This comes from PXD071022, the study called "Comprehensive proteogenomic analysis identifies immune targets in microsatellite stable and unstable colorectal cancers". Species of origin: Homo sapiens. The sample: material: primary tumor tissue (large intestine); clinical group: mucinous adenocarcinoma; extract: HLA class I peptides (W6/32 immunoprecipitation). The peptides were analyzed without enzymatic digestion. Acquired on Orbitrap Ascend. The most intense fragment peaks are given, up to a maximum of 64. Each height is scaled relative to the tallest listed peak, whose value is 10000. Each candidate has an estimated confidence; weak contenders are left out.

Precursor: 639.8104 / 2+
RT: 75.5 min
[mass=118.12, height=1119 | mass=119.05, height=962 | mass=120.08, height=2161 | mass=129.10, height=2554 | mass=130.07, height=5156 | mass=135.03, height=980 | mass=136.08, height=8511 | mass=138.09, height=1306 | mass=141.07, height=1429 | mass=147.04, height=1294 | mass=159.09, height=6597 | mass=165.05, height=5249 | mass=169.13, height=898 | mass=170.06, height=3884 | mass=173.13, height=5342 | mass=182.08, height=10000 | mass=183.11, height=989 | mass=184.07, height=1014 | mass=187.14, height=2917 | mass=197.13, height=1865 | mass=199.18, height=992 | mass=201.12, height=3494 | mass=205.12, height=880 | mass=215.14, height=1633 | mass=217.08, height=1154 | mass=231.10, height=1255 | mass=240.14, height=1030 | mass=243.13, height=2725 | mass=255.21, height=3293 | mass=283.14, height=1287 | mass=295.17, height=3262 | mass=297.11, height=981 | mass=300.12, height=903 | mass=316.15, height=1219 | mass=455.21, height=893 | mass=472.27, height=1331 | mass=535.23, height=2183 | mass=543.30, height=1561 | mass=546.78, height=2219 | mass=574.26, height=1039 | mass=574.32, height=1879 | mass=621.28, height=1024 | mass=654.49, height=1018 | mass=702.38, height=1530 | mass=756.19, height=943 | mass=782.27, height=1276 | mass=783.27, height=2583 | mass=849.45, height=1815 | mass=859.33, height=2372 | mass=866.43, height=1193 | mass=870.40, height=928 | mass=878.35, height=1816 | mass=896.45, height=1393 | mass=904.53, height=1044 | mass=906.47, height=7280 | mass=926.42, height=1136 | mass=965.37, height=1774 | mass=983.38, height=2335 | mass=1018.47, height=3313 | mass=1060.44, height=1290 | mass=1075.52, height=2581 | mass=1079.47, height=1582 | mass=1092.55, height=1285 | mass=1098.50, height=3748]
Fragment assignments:
574.32: y5
702.38: y6 +Q
849.45: y7 +F
906.47: y8 +G
1092.55: y9 +W
546.78: y9 2+
1018.47: b9
574.26: b10 2+ +E
243.13: y2-H2O
1075.52: y9-NH3
120.08: immonium F
159.09: immonium W
Rank 1: GEWGFQKGQEI (confident)
Modifications: none
Chemical formula: C58H83N15O18
Theoretical neutral mass: 1277.6041 Da
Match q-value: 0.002
Source protein: Starch-binding domain-containing protein 1 (STBD1, O95210)
Observed mass: 1277.606 Da
Order not fixed by the main ion series: G1-E2, K7-Q9